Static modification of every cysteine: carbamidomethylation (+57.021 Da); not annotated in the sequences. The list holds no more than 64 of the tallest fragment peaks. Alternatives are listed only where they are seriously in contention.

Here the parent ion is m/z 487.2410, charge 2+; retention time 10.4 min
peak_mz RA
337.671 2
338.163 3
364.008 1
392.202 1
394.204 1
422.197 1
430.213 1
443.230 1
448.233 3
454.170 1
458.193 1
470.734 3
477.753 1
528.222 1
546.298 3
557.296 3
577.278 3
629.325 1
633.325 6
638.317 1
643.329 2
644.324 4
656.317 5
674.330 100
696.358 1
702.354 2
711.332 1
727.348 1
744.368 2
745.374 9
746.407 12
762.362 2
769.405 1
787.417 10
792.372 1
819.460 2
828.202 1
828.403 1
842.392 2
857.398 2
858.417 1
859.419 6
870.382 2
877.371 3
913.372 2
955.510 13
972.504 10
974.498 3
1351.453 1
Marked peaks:
* 337.671 = y6^2
* 394.204 = y7^2
* 448.233 = y4
* 528.222 = int. PEETA
* 577.278 = y5
* 656.317 = y6-H2O
* 674.330 = y6
* 769.405 = y7-H2O
* 787.417 = y7
Ranked matches:
1. GEIPEETAK (confidence 99%)
Modified residues: none
Theoretical neutral mass: 972.4764 Da
Precursor mass error: -9.2 ppm
Bond coverage: 4 of 8
Protein's organism: Periconia digitata
Measured neutral mass: 972.467 Da

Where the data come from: The sample comes from Periconia digitata. Sample details: strain: Y3 (CNCM I-4278); material: mycelium. Digestion: trypsin. Instrument used: timsTOF Pro.